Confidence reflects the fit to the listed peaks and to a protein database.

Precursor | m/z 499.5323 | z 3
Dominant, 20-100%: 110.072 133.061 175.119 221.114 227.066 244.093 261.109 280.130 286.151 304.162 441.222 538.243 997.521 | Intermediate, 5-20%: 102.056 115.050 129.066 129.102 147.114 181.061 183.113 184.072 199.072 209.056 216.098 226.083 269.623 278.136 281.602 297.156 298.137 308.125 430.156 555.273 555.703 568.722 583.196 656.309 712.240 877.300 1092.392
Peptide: DQVSEEETNHER and an aluminium ion in place of three protons (+23.958 Da), position not fixed by the fragments
Confidence: very likely
Protein match: Elongation factor Ts (tsf, P80700) | Taxon: Bacillus subtilis | Observed mass: 1495.575 Da
Explained peaks:
y1	175.12
y2	304.16
y3	441.22
y3++	221.11
y4++	278.14
y5	656.31
b2	244.09
b5	583.20
b6	712.24
y2-H2O	286.15
y4-NH3	538.24
y4-NH3++	269.62
b2-H2O	226.08
b2-NH3	227.07
a2	216.10
imm. E	102.06
imm. H	110.07

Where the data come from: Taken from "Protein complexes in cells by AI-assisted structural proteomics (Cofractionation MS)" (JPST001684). Sample source (organism): Bacillus subtilis subsp. subtilis str. 168. Sample conditions: strain: 168. Protein cleavage by trypsin. The instrument used was Q Exactive.